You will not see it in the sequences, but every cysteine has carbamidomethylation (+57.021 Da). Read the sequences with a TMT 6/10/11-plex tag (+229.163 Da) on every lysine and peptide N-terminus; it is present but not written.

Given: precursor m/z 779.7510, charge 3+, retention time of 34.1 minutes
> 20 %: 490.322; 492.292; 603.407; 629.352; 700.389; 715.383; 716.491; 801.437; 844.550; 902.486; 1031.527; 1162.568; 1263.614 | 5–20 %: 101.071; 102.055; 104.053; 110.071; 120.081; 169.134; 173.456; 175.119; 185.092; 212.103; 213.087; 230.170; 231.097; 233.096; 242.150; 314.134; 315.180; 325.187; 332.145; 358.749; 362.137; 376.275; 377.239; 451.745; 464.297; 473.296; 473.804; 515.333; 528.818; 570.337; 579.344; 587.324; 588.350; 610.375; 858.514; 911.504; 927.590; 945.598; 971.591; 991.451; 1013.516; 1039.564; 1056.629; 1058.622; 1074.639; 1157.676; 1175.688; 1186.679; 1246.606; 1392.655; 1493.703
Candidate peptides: {"FLILQTETMETTAHGLFR": 0.99}
Modifications: only the fixed ones; Formula: C103[13C]4H170N25[15N]O30S; Theoretical neutral mass: 2336.2401 Da; Precursor mass error: -3.8 ppm; Share of listed intensity explained: 77%; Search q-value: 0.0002; Precursor neutral mass: 2336.231 Da; Order not shown by the fragments: G15-F17
Matched peaks:
603.407  b3
716.491  b4
1031.527  y9
902.486  y8
844.550  b5
1263.614  y11
801.437  y7
490.322  b2
1162.568  y10
629.352  y5
700.389  y6
492.292  y4
1074.639  b7
945.598  b6
1175.688  b8
175.119  y1
1392.655  y12
101.071  imm. Q
213.087  int(TE-H2O)
1493.703  y13
230.170  intact tag
315.180  y5++
314.134  int(TET-H2O)
231.097  int(TE)
1013.516  y9-H2O
377.239  b1
1157.676  b8-H2O
242.150  int(LQ)
110.071  imm. H
927.590  b6-H2O
104.053  imm. M
102.055  imm. E
120.081  imm. F
451.745  y8++
332.145  int(TET)
362.137  int(ETM)
1056.629  b7-H2O
233.096  int(TM)

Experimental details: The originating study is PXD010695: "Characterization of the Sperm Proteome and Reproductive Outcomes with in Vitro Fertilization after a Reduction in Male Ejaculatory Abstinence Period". The origin of the sample is Homo sapiens. Sample details: material: sperm from semen; clinical group: normal. Proteins were digested with trypsin. Which instrument and fragmentation? Orbitrap Fusion and HCD.